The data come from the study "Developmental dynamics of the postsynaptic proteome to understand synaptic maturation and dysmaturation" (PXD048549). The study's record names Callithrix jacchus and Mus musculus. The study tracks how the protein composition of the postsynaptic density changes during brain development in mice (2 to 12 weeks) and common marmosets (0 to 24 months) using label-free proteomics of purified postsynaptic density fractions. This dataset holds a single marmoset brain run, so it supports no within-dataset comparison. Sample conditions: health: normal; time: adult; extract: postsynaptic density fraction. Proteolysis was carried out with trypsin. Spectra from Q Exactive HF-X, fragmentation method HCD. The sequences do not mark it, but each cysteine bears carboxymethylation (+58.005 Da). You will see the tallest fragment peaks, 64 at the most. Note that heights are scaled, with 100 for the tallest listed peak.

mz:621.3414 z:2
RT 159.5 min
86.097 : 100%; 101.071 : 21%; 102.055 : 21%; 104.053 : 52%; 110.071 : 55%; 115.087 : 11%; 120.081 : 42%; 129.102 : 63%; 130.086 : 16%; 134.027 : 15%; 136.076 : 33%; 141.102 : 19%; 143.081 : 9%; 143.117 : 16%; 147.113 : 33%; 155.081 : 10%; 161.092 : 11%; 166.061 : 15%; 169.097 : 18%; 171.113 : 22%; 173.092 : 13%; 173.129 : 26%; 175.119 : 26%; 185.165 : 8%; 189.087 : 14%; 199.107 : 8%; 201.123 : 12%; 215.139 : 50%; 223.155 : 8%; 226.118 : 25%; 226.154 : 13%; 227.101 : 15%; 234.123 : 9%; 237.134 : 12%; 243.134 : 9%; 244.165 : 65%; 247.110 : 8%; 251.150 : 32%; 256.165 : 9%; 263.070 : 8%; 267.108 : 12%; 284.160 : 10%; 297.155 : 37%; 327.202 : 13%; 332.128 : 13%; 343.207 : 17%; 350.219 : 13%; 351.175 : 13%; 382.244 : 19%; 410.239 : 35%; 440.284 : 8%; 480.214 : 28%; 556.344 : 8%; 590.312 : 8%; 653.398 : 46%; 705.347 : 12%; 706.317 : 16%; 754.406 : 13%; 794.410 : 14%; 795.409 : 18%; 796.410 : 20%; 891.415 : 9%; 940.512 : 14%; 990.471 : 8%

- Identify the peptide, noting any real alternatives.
  TSLSVDQAPVPK
How sure: 0.99
Other possibilities: -

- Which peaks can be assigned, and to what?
  86.097 is immonium L/I, 101.071 is immonium Q, 129.102 is y1-H2O, 130.086 is y1-NH3, 147.113 is y1, 161.092 is a2, 189.087 is b2, 226.154 is y2-H2O, 244.165 is y2, 284.160 is b3-H2O, 297.155 is int(QAP), 440.284 is y4, 754.406 is y7, 940.512 is y9

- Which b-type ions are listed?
  b2.

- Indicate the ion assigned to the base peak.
  m/z 86.097: immonium L/I, the immonium ion of leucine or isoleucine.

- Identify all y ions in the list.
  y1, y2, y4, y7 and y9.

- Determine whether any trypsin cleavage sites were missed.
  Missed cleavages: none.